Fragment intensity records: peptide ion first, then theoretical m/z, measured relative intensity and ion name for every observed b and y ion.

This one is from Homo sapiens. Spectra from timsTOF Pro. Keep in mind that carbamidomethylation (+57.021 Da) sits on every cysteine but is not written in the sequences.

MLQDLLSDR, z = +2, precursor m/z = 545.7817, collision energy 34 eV
377.178|100 "y3"
488.217|36 "b4"
490.262|26 "y4"
603.346|45 "y5"
718.373|63 "y6"
846.432|58 "y7"
959.516|26 "y8"

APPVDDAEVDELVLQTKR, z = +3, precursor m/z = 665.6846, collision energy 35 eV
323.206|100 "y5^2"
404.262|22 "y3"
532.320|25 "y4"
551.317|44 "y9^2"
645.404|96 "y5"
744.473|54 "y6"
758.404|68 "y13^2"
857.557|32 "y7"
865.452|99 "y15^2"
913.978|62 "y16^2"
962.505|66 "y17^2"
986.599|28 "y8"
1101.626|47 "y9"

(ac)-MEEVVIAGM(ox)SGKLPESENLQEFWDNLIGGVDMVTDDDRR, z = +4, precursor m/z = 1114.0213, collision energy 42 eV
389.178|91 "y6^2"
432.144|100 "b3"
504.232|61 "y8^2"
531.212|69 "b4"
630.280|75 "b5"
645.807|74 "b12^2"
668.302|65 "y12^2"
724.844|88 "y13^2"
743.364|48 "b6"
814.401|52 "b7"
815.397|40 "b15^2"
858.913|34 "b16^2"
871.423|73 "b8"
923.434|61 "b17^2"
988.960|90 "y17^2"
1007.457|40 "y8"
1018.458|32 "b9"
1036.998|78 "b19^2"
1062.494|72 "y18^2"
1127.016|71 "y19^2"
1191.045|81 "y20^2"
1369.130|49 "y23^2"
1403.691|34 "b13"
1525.693|55 "y26^2"

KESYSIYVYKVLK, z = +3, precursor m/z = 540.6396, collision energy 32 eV
258.145|50 "b2"
345.177|50 "b3"
359.265|48 "y3"
487.360|100 "y4"
595.272|69 "b5"
638.371|72 "y10^2"
650.424|73 "y5"
708.356|49 "b6"
749.492|19 "y6"
1025.639|34 "y8"

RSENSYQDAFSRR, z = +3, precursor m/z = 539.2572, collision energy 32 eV
318.682|44 "y5^2"
373.183|71 "b3"
440.225|54 "y7^2"
487.226|86 "b4"
565.273|59 "y9^2"
574.258|52 "b5"
636.358|32 "y5"
686.816|63 "y11^2"
721.326|61 "b12^2"
730.332|100 "y12^2"
737.321|25 "b6"
980.407|77 "b8"

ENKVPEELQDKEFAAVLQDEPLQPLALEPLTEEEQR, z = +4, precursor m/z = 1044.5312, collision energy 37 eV
471.256|42 "b4"
501.249|85 "y8^2"
561.263|16 "y4"
565.770|84 "y9^2"
622.312|65 "y10^2"
657.830|54 "y11^2"
762.899|32 "y13^2"
791.353|28 "y6"
864.926|47 "b15^2"
971.002|42 "b17^2"
1001.490|66 "y8"
1035.031|30 "b18^2"
1067.537|25 "b9"
1130.532|100 "y9"
1157.066|33 "b20^2"
1243.616|28 "y10"
1262.134|47 "b22^2"
1314.654|13 "y11"
1326.164|25 "b23^2"
1524.790|70 "y13"
1587.814|42 "b28^2"
1652.849|6 "y14"

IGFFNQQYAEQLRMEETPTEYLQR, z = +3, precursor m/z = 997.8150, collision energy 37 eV
303.178|15 "y2"
453.738|19 "y7^2"
579.293|15 "b5"
579.325|19 "y4"
707.351|3 "b6"
708.367|16 "y5"
897.446|30 "y14^2"
906.468|30 "y7"
997.486|39 "y16^2"
998.473|100 "b8"
1136.558|7 "y9"
1207.076|18 "y19^2"
1264.098|22 "y20^2"